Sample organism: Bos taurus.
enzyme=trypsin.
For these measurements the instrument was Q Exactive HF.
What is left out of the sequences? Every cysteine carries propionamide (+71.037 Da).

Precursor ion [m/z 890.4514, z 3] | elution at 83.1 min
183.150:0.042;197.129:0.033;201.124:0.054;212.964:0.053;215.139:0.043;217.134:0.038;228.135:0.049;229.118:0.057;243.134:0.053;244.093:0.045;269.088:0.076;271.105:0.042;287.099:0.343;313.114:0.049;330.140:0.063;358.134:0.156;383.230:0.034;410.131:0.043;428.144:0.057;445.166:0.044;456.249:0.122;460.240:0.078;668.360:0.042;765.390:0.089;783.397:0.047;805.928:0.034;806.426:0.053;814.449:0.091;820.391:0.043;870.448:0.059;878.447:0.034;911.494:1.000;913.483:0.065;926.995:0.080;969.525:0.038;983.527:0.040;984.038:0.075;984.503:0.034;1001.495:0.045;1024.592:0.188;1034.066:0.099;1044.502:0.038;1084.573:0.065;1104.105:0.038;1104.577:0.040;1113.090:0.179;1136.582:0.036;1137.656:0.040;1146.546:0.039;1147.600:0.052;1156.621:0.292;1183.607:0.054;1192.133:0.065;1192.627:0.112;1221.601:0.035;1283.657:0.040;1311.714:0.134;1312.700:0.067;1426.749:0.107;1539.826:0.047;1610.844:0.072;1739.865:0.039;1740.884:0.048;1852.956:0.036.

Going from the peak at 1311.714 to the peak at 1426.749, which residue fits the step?
The step is 115.035; aspartate (D) has residue mass 115.027 and matches it.

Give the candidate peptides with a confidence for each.
DGNASGTTLLEALDCILPPTRPTDK, 0.99

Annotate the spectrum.
911.494 [y8] | 287.099 [b3] | 1156.621 [y21(2+)] | 1024.592 [y9] | 1113.090 [y20(2+)] | 358.134 [b4] | 1311.714 [y11] | 456.249 [y8(2+)] | 1192.627 [y22(2+)+i] | 1426.749 [y12] | 1034.066 [y18(2+)] | 814.449 [y7] | 926.995 [y16(2+)] | 460.240 [y4] | 269.088 [b3-H2O] | 1610.844 [y14] | 1192.133 [y22(2+)] | 1084.573 [y19(2+)] | 330.140 [a4] | 870.448 [y15(2+)] | 428.144 [b5-NH3] | 229.118 [internal LD] | 201.124 [internal LD-CO] | 1183.607 [y22-NH3(2+)] | 806.426 [y14(2+)+i] | 243.134 [internal LE] | 1147.600 [y21-H2O(2+)] | 1539.826 [y13] | 445.166 [b5] | 215.139 [internal TL] | 1104.577 [y20-NH3(2+)] | 983.527 [y17(2+)] | 1137.656 [y10] | 1739.865 [y15] | 1104.105 [y20-H2O(2+)] | 1852.956 [y16] | 805.928 [y14(2+)] | 197.129 [internal TL-H2O]

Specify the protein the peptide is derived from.
Elongation factor 1-alpha 1 (EEF1A1, P68103), residues 220 to 244 (shared; other genes: 4).